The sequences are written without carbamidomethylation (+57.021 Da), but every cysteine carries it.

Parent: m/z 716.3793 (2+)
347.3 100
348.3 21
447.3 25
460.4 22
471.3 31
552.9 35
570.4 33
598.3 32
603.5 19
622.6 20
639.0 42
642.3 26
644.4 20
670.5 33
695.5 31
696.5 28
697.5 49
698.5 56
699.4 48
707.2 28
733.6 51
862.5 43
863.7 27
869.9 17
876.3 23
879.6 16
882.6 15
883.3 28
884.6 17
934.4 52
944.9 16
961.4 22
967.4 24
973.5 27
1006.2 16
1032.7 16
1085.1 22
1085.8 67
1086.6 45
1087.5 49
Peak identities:
* 347.3 = y3
* 460.4 = y4
* 733.6 = y6
* 862.5 = y7
* 1032.7 = y9
* 471.3 = b4
* 570.4 = b5
* 863.7 = y7 iso1
Rank 1: [Carbamyl]-INEAVECLLSLK [probable]
Chemical formula: C61H106N16O21S; Error: +0.1 ppm; Bond coverage: 6 of 11; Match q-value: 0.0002; Residues the ladder does not order: I1-E3, C7-L8, S10-K12

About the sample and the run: Organisms in this study: Homo sapiens and Mus musculus. The study asks how polyglutamine-expanded huntingtin disrupts translation, leading to ribosome pausing, collisions and eIF5A depletion in Huntington's disease models. Proteomics was done on isolated polysomes, including RNase-digested polysomes, and on detergent-resistant aggregate fractions from HD mouse brain and cultured cells. Polysome or detergent-resistant aggregate proteins precipitated with methanol-chloroform, reduced, alkylated and trypsin digested in urea. Peptides were separated by nanoLC on a C18 EASY-Spray column and analysed by data-dependent MS/MS on a Q Exactive Plus or Orbitrap Elite. The sample was digested using trypsin. Low-resolution MS/MS; allow 0.5 m/z on fragment masses.